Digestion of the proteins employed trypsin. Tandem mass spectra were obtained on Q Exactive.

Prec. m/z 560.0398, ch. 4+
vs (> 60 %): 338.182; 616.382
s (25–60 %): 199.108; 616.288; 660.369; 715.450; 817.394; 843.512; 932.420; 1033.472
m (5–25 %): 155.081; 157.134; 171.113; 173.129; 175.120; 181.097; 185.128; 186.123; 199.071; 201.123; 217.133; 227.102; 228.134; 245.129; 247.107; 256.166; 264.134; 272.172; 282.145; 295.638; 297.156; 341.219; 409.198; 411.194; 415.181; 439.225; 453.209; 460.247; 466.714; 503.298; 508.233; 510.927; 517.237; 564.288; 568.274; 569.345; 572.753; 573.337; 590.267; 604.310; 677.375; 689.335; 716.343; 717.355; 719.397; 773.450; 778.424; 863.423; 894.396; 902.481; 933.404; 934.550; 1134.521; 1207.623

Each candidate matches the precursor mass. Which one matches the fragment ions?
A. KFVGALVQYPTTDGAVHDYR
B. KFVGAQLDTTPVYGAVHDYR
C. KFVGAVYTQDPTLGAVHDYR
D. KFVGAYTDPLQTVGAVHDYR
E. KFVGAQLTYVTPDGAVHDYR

KFVGALVQYPTTDGAVHDYR, choice A. Series b and y, matched ions: 20 for A, 9 for B, 9 for C, 9 for D and 11 for E.

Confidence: confident
Peak annotations: internal-AL-CO at 157.134, internal-AV at 171.113, y1 at 175.120, internal-PT-H2O at 181.097, internal-AL at 185.128, internal-PT at 199.108, internal-VQ at 228.134, y4(2+) at 295.638, y2 at 338.182, internal-LVQ at 341.219, y7(2+) at 409.198, y11(3+) at 411.194, internal-PTTD at 415.181, y3 at 453.209, y8(2+) at 466.714, b5 at 503.298, y13(3+) at 508.233, y9(2+) at 517.237, y4 at 590.267, y11(2+) at 616.288, b6 at 616.382, y5 at 689.335, b7 at 715.450, y7 at 817.394, b8 at 843.512, y8 at 932.420, y9 at 1033.472, y10 at 1134.521